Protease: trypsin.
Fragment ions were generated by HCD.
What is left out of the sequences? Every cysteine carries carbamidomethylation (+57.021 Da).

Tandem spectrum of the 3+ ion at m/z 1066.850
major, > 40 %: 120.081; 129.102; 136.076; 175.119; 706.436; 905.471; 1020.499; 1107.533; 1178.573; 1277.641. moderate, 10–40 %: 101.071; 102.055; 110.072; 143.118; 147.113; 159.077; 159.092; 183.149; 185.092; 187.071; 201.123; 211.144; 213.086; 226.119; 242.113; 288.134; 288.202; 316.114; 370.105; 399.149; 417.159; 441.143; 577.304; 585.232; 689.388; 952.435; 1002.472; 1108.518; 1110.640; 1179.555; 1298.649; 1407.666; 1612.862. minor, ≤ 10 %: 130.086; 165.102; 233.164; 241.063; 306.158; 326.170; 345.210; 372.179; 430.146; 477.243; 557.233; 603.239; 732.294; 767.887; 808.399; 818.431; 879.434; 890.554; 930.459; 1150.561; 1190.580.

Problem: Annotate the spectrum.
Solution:
m/z 101.071: immonium Q
m/z 102.055: immonium E
m/z 120.081: immonium F
m/z 159.077: a2+
m/z 159.092: immonium W
m/z 175.119: y1+
m/z 187.071: b2+
m/z 201.123: internal LS
m/z 288.134: internal TW
m/z 316.114: b3+
m/z 372.179: internal EEL
m/z 399.149: b4-H2O+
m/z 417.159: b4+
m/z 477.243: y4+
m/z 585.232: b5-H2O+
m/z 603.239: b5+
m/z 689.388: y6+
m/z 732.294: b6-H2O+
m/z 767.887: y14++
m/z 818.431: y7+
m/z 905.471: y8+
m/z 1002.472: y9-H2O+
m/z 1020.499: y9+
m/z 1107.533: y10+
m/z 1178.573: y11+
m/z 1179.555: b10+
m/z 1277.641: y12+
m/z 1298.649: y23++

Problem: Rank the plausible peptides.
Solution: {"DAETWFLSKTEELNKEVASN(deam)SELVQSSR": "high, 99%"}

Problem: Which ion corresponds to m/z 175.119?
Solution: For m/z 175.119, the assignment is y1+: the last residue (R), charge 1+.

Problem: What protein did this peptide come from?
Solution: Keratin, type I cytoskeletal 16 (KRT16, P08779), residues 303 to 330.

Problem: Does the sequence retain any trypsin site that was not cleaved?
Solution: missed=2; after K9 and K15.